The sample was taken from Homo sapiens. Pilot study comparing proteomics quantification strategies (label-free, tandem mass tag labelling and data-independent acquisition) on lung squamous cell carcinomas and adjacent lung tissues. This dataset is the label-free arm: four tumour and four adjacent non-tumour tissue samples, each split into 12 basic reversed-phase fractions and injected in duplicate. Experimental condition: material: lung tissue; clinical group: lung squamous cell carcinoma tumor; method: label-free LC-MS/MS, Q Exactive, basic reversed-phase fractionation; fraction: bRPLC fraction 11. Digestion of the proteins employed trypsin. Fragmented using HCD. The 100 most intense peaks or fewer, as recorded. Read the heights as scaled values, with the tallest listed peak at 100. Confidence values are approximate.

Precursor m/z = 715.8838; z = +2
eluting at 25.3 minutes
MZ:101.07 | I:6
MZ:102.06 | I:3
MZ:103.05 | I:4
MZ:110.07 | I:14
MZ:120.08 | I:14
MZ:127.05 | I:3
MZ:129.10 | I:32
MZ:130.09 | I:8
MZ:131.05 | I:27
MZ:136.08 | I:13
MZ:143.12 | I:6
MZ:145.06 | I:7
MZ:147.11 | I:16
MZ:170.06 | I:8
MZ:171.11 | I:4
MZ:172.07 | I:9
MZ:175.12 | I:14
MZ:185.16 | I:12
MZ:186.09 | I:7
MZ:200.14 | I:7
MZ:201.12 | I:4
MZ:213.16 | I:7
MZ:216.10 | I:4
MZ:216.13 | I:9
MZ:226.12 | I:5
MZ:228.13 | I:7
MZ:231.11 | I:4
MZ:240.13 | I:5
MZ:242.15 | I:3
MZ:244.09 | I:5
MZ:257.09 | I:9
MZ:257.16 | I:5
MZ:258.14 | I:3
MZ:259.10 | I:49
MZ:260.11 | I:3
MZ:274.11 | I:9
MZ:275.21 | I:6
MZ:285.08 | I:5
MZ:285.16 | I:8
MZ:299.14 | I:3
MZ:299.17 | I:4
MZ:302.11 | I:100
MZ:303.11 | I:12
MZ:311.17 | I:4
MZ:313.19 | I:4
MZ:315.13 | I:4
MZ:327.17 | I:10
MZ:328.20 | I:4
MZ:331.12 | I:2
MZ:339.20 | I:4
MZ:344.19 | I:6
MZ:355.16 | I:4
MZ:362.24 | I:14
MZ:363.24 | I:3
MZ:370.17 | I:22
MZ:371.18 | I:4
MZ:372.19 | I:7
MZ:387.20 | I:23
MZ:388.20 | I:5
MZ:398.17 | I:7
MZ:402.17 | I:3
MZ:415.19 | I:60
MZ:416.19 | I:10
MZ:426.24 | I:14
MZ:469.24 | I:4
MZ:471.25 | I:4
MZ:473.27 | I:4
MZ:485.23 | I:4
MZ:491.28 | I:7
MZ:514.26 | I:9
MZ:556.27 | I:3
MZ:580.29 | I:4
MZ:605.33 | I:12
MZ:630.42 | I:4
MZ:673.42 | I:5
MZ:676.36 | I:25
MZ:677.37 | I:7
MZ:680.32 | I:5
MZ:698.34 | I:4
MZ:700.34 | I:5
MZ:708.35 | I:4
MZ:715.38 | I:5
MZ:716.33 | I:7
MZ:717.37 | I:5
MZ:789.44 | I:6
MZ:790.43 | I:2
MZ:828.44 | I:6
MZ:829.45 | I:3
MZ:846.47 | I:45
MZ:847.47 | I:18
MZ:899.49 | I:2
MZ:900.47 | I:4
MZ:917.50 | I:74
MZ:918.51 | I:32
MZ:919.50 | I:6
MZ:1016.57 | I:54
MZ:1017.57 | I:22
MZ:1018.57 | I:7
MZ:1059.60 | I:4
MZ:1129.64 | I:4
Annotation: E immonium 102.06; a1 103.05; y1-H2O 129.10; y1-NH3 130.09; b1 131.05; internal-VA-CO 143.12; y1 147.11; b2-H2O 170.06; internal-VA 171.11; internal-GN 172.07; internal-IV-CO 185.16; internal-AN 186.09; internal-NI-CO 200.14; internal-IV 213.16; internal-NE-CO 216.10; internal-SK 216.13; internal-NI 228.13; internal-AGI 242.15; internal-NE 244.09; a3 274.11; y2 275.21; b3-NH3 285.08; internal-GNI 285.16; internal-IAN 299.17; b3 302.11; b3+i 303.11; internal-AGIA 313.19; internal-ANE 315.13; internal-NES 331.12; y3 362.24; y3+i 363.24; a4 387.20; a4+i 388.20; b4-NH3 398.17; b4 415.19; b4+i 416.19; y4-H2O 473.27; y4 491.28; b5 514.26; y5 605.33; y6 676.36; y6+i 677.37; y7 789.44; y8 846.47; y8+i 847.47; y9-H2O 899.49; y9-NH3 900.47; y9 917.50; y9+i 918.51; y9+2i 919.50; y10 1016.57; y10+i 1017.57; y10+2i 1018.57
Suggested sequence: [+43.0058]-SGNIVAGIANESKK [very strong]
Modifications: carbamylation on the N-terminus
Calculated mass: 1429.7525 Da
Share of listed intensity explained: 71%
Bonds covered: 12 of 13
Source protein: GMP synthase [glutamine-hydrolyzing] (GMPS, P49915)
Location: 170-183
Taxon: Homo sapiens